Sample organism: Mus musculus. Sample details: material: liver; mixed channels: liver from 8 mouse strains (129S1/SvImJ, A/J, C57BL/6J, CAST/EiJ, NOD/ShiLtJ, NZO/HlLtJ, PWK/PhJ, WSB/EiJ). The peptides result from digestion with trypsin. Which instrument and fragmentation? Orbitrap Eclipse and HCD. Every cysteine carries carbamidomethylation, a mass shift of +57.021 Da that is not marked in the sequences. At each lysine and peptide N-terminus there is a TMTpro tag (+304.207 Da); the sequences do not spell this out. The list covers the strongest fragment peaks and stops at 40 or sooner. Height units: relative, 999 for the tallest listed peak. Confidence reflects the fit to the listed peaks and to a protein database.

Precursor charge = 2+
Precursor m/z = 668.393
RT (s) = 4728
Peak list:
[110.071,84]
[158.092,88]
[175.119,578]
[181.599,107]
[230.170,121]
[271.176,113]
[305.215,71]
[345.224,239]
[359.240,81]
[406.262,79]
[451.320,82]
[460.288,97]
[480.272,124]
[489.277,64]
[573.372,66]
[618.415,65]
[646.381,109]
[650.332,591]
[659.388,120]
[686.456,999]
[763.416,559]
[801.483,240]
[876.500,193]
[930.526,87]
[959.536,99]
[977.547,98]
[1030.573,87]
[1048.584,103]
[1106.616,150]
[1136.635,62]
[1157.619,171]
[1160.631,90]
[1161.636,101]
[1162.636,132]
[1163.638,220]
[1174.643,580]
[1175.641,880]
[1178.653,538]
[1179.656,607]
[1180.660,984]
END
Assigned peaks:
m/z 175.119: y1
m/z 359.240: y3
m/z 460.288: y4
m/z 573.372: y5
m/z 686.456: y6
m/z 801.483: y7
m/z 930.526: y8
m/z 406.262: b1
m/z 650.332: b3
m/z 763.416: b4
m/z 876.500: b5
m/z 977.547: b6
m/z 1048.584: b7
m/z 158.092: y1-NH3
m/z 271.176: y2-NH3
m/z 959.536: b6-H2O
m/z 1030.573: b7-H2O
m/z 659.388: p-H2O(2+)
m/z 305.215: whole tag
ID: TEDIITAIR
Assignment confidence: very high, 99%
Also possible: nothing close
Elemental formula: C52[13C]7H103N13[15N]2O19
Backbone bonds with an ion: 8 of 8
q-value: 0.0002
Protein match: 4-hydroxyphenylpyruvate dioxygenase (Hpd, P49429)
Protein positions: 271-279
Species: Mus musculus